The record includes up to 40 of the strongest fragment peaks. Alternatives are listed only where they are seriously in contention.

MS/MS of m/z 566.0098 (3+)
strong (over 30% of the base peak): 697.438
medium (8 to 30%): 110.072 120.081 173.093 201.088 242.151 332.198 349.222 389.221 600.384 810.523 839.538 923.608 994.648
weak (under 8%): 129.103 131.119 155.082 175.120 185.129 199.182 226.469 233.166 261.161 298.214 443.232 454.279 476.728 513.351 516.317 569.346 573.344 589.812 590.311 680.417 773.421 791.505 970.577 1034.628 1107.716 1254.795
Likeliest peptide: AELQFLALLPSLRPK
Reliability: 0.99
PTMs: none | Calculated monoisotopic mass: 1695.0083 Da | Share of listed intensity explained: 72% | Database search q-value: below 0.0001 | Observed mass: 1695.008 Da | Order not fixed by the main ion series: A1-E2, L3-Q4, F5-L6, L12-K15
Marked peaks: 120.081 immonium F | 129.103 y1-H2O | 173.093 a2 | 185.129 LA internal | 201.088 b2 | 233.166 FL-CO internal | 242.151 LQ internal | 261.161 FL internal | 298.214 LAL internal | 332.198 FLA internal | 349.222 y6++ | 389.221 LQF internal | 454.279 PSLR internal | 513.351 y4 | 600.384 y5 | 680.417 y6-NH3 | 697.438 y6 | 773.421 b7 | 810.523 y7 | 923.608 y8 | 994.648 y9 | 1254.795 y11

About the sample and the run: The protease used was trypsin. Fragmented using HCD.